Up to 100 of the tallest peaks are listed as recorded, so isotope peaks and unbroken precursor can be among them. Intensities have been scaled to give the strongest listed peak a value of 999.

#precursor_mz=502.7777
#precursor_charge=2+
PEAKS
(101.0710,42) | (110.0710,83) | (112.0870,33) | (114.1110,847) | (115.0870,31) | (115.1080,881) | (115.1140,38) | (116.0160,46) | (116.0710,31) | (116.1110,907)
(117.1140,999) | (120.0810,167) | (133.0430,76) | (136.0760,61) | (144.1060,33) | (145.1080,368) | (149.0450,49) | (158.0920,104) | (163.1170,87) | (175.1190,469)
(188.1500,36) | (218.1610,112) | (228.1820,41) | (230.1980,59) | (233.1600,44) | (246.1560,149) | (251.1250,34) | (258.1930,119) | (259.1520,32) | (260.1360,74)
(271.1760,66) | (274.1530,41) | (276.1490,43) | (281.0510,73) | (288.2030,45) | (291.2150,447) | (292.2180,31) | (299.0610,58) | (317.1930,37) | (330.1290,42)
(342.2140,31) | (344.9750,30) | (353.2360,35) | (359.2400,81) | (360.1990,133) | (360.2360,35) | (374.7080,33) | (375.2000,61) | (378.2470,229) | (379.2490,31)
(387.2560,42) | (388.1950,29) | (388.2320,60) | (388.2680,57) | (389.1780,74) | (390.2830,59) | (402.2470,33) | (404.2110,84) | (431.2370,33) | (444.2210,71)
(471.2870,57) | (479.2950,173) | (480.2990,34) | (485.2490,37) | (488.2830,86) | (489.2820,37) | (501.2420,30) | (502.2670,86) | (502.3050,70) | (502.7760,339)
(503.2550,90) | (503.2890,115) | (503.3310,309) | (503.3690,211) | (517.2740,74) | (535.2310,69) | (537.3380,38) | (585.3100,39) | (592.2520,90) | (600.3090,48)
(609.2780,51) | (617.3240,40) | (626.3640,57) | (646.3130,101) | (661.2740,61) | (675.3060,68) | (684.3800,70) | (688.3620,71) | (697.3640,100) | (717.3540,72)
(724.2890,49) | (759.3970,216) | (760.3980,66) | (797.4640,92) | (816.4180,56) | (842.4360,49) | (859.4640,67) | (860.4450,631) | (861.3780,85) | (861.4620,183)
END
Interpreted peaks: imm. R-NH3 at 112.0870 | reporter ion at 114.1110 | reporter ion at 115.1080 | reporter ion at 115.1140 | reporter ion at 116.1110 | reporter ion at 117.1140 | whole tag at 145.1080 | y1-NH3+ at 158.0920 | y1+ at 175.1190 | a1+ at 218.1610 | b1+ at 246.1560 | y2-NH3+ at 271.1760 | y2+ at 288.2030 | b2+ at 317.1930 | int. AEE at 330.1290 | y3-NH3+ at 342.2140 | y3+ at 359.2400 | a3+ at 360.2360 | b3+ at 388.2320 | y4+ at 488.2830 | a4+ at 489.2820 | p++ at 502.7760 | b4+ at 517.2740 | y5+ at 617.3240 | b5+ at 646.3130 | y6+ at 688.3620 | b6+ at 717.3540 | y7+ at 759.3970 | y7+ 13C at 760.3980
Ranking:
* (+144.10)-TAAEEALR: 99%
PTMs: an iTRAQ 4-plex tag on the N-terminus
Molecular formula: C39[13C]3H73N12[15N]O15
Calculated monoisotopic mass: 1003.5420 Da
Share of listed intensity explained: 52%
Bond coverage: 7 of 7
From protein: Laminin subunit gamma-1 (Lamc1, P02468)
Position in protein: 1380-1387
Taxon: Mus musculus
Order not shown by the fragments: none

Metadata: This one is from Mus musculus. Sample conditions: material: sperm; itraq mix: Cmtm4 knockout and wild type. Protease: trypsin. Data were collected on Q Exactive.